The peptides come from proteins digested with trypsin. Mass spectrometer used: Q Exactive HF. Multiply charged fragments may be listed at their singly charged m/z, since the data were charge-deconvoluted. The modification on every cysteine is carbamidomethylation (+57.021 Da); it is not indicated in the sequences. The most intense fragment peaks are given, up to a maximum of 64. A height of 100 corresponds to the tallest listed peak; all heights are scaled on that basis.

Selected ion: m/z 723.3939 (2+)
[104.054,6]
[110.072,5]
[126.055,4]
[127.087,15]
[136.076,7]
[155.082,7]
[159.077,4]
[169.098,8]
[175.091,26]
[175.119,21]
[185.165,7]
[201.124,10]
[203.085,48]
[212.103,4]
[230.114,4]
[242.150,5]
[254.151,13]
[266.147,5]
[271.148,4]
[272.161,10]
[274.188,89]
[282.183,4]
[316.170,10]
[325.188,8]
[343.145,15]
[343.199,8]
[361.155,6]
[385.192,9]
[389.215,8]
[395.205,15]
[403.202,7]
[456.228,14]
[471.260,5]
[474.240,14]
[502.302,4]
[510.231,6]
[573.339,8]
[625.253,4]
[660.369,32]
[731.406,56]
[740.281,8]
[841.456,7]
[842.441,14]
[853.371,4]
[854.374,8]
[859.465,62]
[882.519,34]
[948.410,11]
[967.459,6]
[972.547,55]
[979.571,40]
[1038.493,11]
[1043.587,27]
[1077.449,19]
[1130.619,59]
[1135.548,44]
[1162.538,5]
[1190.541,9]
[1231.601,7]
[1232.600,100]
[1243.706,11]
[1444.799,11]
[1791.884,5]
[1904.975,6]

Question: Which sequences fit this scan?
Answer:
1. AMISALQASAIDVR | 99%

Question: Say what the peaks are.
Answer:
Imm-M	104.054
internal-SA	159.077
a2+	175.091
y1+	175.119
internal-IS	201.124
b2+	203.085
internal-ASA-H2O	212.103
internal-ASA	230.114
internal-LQ	242.150
internal-ISA-H2O	254.151
internal-ISA	272.161
y2+	274.188
b3+	316.170
internal-ASAI	343.199
b4-H2O+	385.192
y3+	389.215
b4+	403.202
b5-H2O+	456.228
b5+	474.240
y4+	502.302
y5+	573.339
y6+	660.369
y7+	731.406
y8-H2O+	841.456
y8-NH3+	842.441
y8+	859.465
y9+	972.547
y10+	1043.587
y11+	1130.619
y12+	1243.706

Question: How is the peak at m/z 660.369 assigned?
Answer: The peak at m/z 660.369 is the ion y6+, which here means the last 6 residues (SAIDVR), charge 1+.